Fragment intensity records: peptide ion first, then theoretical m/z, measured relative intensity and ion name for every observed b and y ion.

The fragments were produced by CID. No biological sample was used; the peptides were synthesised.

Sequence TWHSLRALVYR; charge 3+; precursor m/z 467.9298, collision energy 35
- 175.119 / 1% y1
- 213.100 / 1% b3²⁺
- 219.129 / 1% y3²⁺
- 288.134 / 13% b2
- 313.158 / 1% b5²⁺
- 338.182 / 1% y2
- 389.240 / 2% y6²⁺
- 391.209 / 2% b6²⁺
- 425.193 / 5% b3
- 426.727 / 2% b7²⁺
- 437.251 / 3% y3
- 445.782 / 5% y7²⁺
- 483.269 / 1% b8²⁺
- 489.298 / 23% y8²⁺
- 512.225 / 1% b4
- 532.804 / 1% b9²⁺
- 550.335 / 1% y4
- 557.828 / 100% y9²⁺
- 614.335 / 1% b10²⁺
- 621.372 / 2% y5
- 625.309 / 1% b5
- 650.867 / 4% y10²⁺
- 777.473 / 1% y6
- 781.410 / 1% b6
- 852.448 / 1% b7
- 890.557 / 1% y7
- 965.532 / 1% b8
- 1064.600 / 1% b9

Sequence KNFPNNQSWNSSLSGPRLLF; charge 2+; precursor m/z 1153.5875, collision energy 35
- 390.214 / 7% b3
- 392.254 / 1% y3
- 487.266 / 1% b4
- 538.809 / 1% y10²⁺
- 548.355 / 2% y4
- 601.309 / 6% b5
- 645.408 / 19% y5
- 659.302 / 1% b11²⁺
- 702.430 / 47% y6
- 702.818 / 47% b12²⁺
- 715.352 / 7% b6
- 732.386 / 1% y13²⁺
- 759.360 / 1% b13²⁺
- 789.462 / 63% y7
- 796.415 / 2% y14²⁺
- 831.387 / 1% b15²⁺
- 843.411 / 9% b7
- 853.436 / 3% y15²⁺
- 879.913 / 1% b16²⁺
- 902.546 / 27% y8
- 910.458 / 3% y16²⁺
- 930.443 / 5% b8
- 957.964 / 11% b17²⁺
- 958.984 / 100% y17²⁺
- 989.578 / 39% y9
- 1014.506 / 14% b18²⁺
- 1032.519 / 79% y18²⁺
- 1071.048 / 55% b19²⁺
- 1076.610 / 51% y10
- 1089.540 / 23% y19²⁺
- 1116.522 / 7% b9
- 1190.653 / 56% y11
- 1230.565 / 12% b10
- 1317.597 / 5% b11
- 1376.732 / 46% y12
- 1404.629 / 3% b12
- 1463.764 / 80% y13
- 1517.713 / 13% b13
- 1591.823 / 22% y14
- 1604.745 / 12% b14
- 1661.767 / 5% b15
- 1705.866 / 18% y15
- 1758.819 / 1% b16
- 1819.909 / 9% y16
- 1914.921 / 1% b17
- 1916.961 / 74% y17

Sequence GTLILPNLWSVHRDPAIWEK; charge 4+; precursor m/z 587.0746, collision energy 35
- 231.621 / 1% y3²⁺
- 272.160 / 5% b3
- 276.155 / 1% y2
- 288.163 / 1% y4²⁺
- 372.208 / 2% y6²⁺
- 384.537 / 1% y9³⁺
- 385.245 / 9% b4
- 417.560 / 1% y10³⁺
- 429.721 / 2% y7²⁺
- 446.570 / 2% y11³⁺
- 462.235 / 1% y3
- 496.621 / 1% b13³⁺
- 498.329 / 9% b5
- 508.597 / 5% y12³⁺
- 534.963 / 3% b14³⁺
- 546.291 / 3% y13³⁺
- 575.319 / 7% y4
- 576.301 / 7% y9²⁺
- 595.381 / 1% b6
- 616.657 / 67% y15³⁺
- 625.836 / 3% y10²⁺
- 646.356 / 1% y5
- 654.351 / 100% y16³⁺
- 666.377 / 1% b12²⁺
- 669.352 / 9% y11²⁺
- 690.714 / 2% b18³⁺
- 709.424 / 2% b7
- 733.729 / 2% b19³⁺
- 743.409 / 9% y6
- 744.428 / 4% b13²⁺
- 762.391 / 8% y12²⁺
- 763.423 / 3% y19³⁺
- 801.941 / 3% b14²⁺
- 850.468 / 1% b15²⁺
- 858.436 / 1% y7
- 875.955 / 1% y14²⁺
- 885.986 / 1% b16²⁺
- 924.481 / 10% y15²⁺
- 942.528 / 1% b17²⁺
- 981.023 / 3% y16²⁺
- 1008.588 / 1% b9
- 1014.537 / 1% y8
- 1035.568 / 1% b18²⁺
- 1037.565 / 1% y17²⁺
- 1094.107 / 1% y18²⁺
- 1095.620 / 1% b10
- 1194.688 / 1% b11
- 1337.696 / 1% y11

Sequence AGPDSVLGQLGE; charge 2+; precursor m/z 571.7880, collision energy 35
- 205.082 / 12% y2
- 226.119 / 1% b3
- 318.166 / 26% y3
- 341.146 / 5% b4
- 428.178 / 6% b5
- 446.225 / 8% y4
- 503.246 / 98% y5
- 527.246 / 33% b6
- 616.330 / 38% y6
- 640.330 / 100% b7
- 697.352 / 7% b8
- 715.398 / 7% y7
- 802.430 / 8% y8
- 825.410 / 48% b9
- 917.457 / 1% y9
- 938.494 / 36% b10
- 995.516 / 9% b11
- 1014.510 / 1% y10
- 1071.532 / 1% y11

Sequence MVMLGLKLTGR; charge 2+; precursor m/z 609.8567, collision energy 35
- 175.119 / 1% y1
- 231.116 / 23% b2
- 232.140 / 7% y2
- 287.687 / 1% y5²⁺
- 333.188 / 13% y3
- 344.229 / 6% y6²⁺
- 362.157 / 27% b3
- 372.740 / 10% y7²⁺
- 387.224 / 3% b7²⁺
- 429.282 / 27% y8²⁺
- 446.272 / 38% y4
- 475.241 / 6% b4
- 494.802 / 81% y9²⁺
- 532.262 / 11% b5
- 544.336 / 21% y10²⁺
- 574.367 / 43% y5
- 645.346 / 10% b6
- 687.451 / 21% y6
- 744.473 / 100% y7
- 773.441 / 3% b7
- 857.557 / 33% y8
- 886.525 / 12% b8
- 987.573 / 4% b9
- 988.597 / 39% y9
- 1044.594 / 2% b10
- 1087.666 / 2% y10

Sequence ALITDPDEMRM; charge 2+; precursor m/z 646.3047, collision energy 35
- 185.128 / 2% b2
- 298.213 / 17% b3
- 306.159 / 6% y2
- 341.138 / 1% y5²⁺
- 389.665 / 2% y6²⁺
- 399.260 / 15% b4
- 437.200 / 7% y3
- 447.178 / 3% y7²⁺
- 497.702 / 7% y8²⁺
- 514.287 / 44% b5
- 554.244 / 70% y9²⁺
- 566.242 / 5% y4
- 571.779 / 14% b10²⁺
- 610.786 / 5% y10²⁺
- 611.340 / 4% b6
- 681.269 / 3% y5
- 726.367 / 2% b7
- 778.322 / 100% y6
- 855.409 / 5% b8
- 893.349 / 43% y7
- 986.450 / 4% b9
- 994.397 / 64% y8
- 1107.481 / 16% y9
- 1142.551 / 1% b10

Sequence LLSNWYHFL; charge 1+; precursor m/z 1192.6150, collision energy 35
- 416.229 / 12% y3
- 428.250 / 1% b4
- 579.293 / 6% y4
- 614.330 / 3% b5
- 765.372 / 6% y5
- 777.393 / 3% b6
- 879.415 / 7% y6
- 914.452 / 53% b7
- 966.447 / 6% y7
- 1061.520 / 100% b8
- 1079.531 / 8% y8